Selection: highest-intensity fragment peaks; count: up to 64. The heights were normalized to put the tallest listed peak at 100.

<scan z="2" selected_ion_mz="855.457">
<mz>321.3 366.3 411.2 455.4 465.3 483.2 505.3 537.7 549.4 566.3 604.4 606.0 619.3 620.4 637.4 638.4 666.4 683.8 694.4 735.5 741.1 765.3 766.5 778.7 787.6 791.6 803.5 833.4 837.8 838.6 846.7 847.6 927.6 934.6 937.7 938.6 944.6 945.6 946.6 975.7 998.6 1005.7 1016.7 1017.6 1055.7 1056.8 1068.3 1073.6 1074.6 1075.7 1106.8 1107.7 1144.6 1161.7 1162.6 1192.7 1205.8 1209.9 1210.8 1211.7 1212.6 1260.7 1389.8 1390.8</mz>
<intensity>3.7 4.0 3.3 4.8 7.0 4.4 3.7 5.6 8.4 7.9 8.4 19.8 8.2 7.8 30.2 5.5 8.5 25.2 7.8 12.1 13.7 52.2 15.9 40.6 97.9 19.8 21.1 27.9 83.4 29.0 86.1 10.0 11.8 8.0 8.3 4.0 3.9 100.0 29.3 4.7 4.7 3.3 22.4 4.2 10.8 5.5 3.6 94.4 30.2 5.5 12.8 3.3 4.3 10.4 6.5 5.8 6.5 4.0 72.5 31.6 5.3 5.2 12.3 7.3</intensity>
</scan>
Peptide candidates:
1. AGTNGVHGAPLGEVER(+10.01)K(+8.01) (prob. 99%)
Molecular formula: C59[13C]12H118N18[15N]6O24
Theoretical neutral mass: 1708.8975 Da
Explained intensity: 66%
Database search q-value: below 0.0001
Source protein: Transketolase (tkt, P66962)
Taxon: Staphylococcus aureus
Neutral mass: 1708.899 Da
Order not shown by the fragments: A1-G2, N4-V6, P10-L11, G12-E13
Fragment ions: y2 (321.3) | y4 (549.4) | y6 (735.5) | y8 (945.6) | y9 (1016.7) | y10 (1073.6) | y11 (1210.8) | y11++ (606.0) | y14++ (741.1) | y15++ (791.6) | b7 (637.4) | b8 (694.4) | b9 (765.3) | b11 (975.7) | b13 (1161.7) | b14 (1260.7) | b15 (1389.8) | b16++ (778.7) | y8-H2O (927.6) | y9-H2O (998.6) | y10-H2O (1055.7) | y11-H2O (1192.7) | b6-NH3 (483.2) | b7-H2O (619.3) | b13-NH3 (1144.6) | a8 (666.4) | precursor-H2O++ (846.7) | b7 M+1 (638.4) | b9 M+1 (766.5) | y8 M+1 (946.6) | y9 M+1 (1017.6) | y10-H2O M+1 (1056.8) | y10 M+1 (1074.6) | b13 M+1 (1162.6) | y11 M+1 (1211.7) | b15 M+1 (1390.8)

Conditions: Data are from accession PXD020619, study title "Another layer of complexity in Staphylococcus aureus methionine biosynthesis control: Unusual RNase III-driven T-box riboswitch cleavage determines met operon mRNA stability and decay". The sample material stems from Staphylococcus aureus subsp. aureus str. Newman. The sample: strain: Newman; material: cells; medium: chemically defined medium without methionine; treatment: methionine addition after methionine deprivation; dose: 10 mM methionine. Peptides were generated by digestion with trypsin. Fragment masses are of low resolution, good to about 0.5 m/z.